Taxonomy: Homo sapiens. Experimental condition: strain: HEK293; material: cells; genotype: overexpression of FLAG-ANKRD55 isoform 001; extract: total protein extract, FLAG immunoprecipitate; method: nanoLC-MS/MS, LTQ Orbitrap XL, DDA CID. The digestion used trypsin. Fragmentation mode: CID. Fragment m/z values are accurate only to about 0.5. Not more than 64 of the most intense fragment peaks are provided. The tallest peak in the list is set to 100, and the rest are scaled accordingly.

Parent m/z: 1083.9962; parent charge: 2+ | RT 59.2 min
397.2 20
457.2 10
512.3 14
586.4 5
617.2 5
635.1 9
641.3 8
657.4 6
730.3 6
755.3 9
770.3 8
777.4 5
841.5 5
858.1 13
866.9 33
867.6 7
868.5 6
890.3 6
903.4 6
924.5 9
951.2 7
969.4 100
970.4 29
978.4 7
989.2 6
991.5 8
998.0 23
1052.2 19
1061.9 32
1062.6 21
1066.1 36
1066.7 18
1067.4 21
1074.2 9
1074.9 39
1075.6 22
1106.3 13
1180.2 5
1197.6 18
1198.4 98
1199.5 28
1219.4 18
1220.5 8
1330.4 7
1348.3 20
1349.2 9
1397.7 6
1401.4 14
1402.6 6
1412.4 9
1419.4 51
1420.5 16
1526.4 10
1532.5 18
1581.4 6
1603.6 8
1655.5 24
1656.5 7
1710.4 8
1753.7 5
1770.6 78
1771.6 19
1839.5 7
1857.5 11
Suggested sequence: TAFDEAIAELDTLNEDSYK plus a sodium ion in place of a proton (+21.982 Da), site not determined [0.90]
Source protein: 14-3-3 protein theta (YWHAQ, P27348) | Location: 194-212 | Organism: Homo sapiens
Peak annotations: 397.2 y3; 457.2 b4; 512.3 y4; 586.4 b5; 641.3 y5; 657.4 b6; 755.3 y6; 770.3 b7; 841.5 b8; 924.5 y16^2; 969.4 y8; 998.0 y17^2; 1067.4 y9-NH3; 1074.9 prec-H2O^2; 1197.6 y10; 1198.4 b11; 1199.5 b11 13C; 1397.7 y12; 1412.4 b13; 1655.5 b15; 1656.5 b15 13C; 1753.7 b16-NH3; 1770.6 b16; 1771.6 b16 13C